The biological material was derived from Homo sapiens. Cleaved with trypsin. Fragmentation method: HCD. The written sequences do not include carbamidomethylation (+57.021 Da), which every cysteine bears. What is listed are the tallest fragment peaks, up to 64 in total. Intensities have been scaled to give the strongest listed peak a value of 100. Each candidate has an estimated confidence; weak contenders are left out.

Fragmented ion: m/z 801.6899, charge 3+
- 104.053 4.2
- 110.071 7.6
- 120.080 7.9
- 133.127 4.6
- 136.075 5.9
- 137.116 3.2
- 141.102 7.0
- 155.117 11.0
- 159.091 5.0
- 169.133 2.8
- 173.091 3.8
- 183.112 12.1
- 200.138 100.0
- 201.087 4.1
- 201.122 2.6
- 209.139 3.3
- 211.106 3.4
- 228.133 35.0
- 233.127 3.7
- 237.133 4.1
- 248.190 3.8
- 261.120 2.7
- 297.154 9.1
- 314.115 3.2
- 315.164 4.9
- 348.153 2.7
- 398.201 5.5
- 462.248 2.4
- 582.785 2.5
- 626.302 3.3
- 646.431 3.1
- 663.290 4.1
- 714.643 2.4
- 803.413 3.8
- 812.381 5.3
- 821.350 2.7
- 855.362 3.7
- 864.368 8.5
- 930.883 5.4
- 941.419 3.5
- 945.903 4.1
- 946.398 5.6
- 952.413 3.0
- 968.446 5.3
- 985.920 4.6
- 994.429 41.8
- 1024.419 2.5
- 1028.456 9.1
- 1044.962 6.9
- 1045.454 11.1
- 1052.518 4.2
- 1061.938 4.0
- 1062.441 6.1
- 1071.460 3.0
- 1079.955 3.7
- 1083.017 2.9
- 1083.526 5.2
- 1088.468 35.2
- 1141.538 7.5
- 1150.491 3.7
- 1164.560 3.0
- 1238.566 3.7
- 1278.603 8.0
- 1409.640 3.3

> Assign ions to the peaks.
y4 = 626.302, y5 = 812.381, y6 = 941.419, y7 = 1028.456, y8 = 1141.538, y9 = 1278.603, y10 = 1409.640, y13^2 = 864.368, y14^2 = 945.903, y16^2 = 1044.962, y17^2 = 1088.468, b2 = 228.133, b3 = 315.164, b9 = 994.429, y13-18^2 = 855.362, y15-17^2 = 985.920, y17-17^2 = 1079.955, b2-17 = 211.106, b3-18 = 297.154, b4-18 = 398.201, a2 = 200.138, internal IS-18 = 183.112, internal IS = 201.122, internal PY-28 = 233.127, internal PY = 261.120, internal PYS = 348.153, imm(M) = 104.053, imm(H) = 110.071, imm(Y) = 136.075, imm(W) = 159.091, y14^2 isotope = 946.398, y16^2 isotope = 1045.454

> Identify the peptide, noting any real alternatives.
NISTPYSCAMHLSEWYCRK [99%]